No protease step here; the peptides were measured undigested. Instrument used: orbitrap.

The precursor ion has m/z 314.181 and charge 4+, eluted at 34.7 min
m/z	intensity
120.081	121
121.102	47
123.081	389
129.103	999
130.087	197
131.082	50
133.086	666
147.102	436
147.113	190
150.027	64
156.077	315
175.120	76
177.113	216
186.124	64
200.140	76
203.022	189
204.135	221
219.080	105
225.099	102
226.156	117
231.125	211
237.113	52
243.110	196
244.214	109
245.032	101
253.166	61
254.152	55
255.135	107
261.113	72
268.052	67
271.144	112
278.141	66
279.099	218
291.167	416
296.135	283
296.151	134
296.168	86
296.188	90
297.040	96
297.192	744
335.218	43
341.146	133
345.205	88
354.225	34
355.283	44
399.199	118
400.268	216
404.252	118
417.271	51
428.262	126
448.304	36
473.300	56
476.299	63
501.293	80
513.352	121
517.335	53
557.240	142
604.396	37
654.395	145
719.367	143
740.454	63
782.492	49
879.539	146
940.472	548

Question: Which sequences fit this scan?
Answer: DMKPKHLLSGK [confident, 99%]

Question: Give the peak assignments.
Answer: 129.10: y1-H2O; 130.09: y1-NH3; 147.11: y1; 186.12: y2-H2O; 204.14: y2; 219.08: a2; 291.17: y3; 404.25: y4; 517.34: y5; 654.40: y6; 719.37: b6-H2O; 782.49: y7; 879.54: y8

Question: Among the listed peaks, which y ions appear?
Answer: y1, y2, y3, y4, y5, y6, y7 and y8.